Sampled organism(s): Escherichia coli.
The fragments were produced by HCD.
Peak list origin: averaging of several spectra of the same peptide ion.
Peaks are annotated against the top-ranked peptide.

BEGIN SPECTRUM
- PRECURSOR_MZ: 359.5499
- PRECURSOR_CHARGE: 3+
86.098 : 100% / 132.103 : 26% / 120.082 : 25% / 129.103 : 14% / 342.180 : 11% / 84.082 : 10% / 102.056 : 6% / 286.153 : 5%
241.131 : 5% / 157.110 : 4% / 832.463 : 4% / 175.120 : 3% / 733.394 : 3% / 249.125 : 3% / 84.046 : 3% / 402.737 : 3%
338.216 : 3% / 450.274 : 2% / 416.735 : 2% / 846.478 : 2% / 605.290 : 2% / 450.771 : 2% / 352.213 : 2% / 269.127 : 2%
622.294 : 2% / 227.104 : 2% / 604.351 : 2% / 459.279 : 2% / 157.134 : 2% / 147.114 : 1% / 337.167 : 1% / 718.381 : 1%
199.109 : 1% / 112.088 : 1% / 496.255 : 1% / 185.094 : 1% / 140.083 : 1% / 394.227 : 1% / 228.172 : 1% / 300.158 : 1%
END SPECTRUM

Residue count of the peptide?
9 residues.

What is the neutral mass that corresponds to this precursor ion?
The expression (m/z − 1.00728) × 3 evaluates to 1075.628 Da.

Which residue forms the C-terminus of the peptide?
The residue is leucine or isoleucine (L/I).

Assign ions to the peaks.
84.046	E-H2O immonium
84.082	K-NH3 immonium
86.098	L/I immonium
102.056	E immonium
120.082	F immonium
132.103	y1+
228.172	b2+
241.131	y6+++
352.213	b6++
416.735	b7++
832.463	b7+

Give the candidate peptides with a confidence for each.
- VKKAEFELL: firm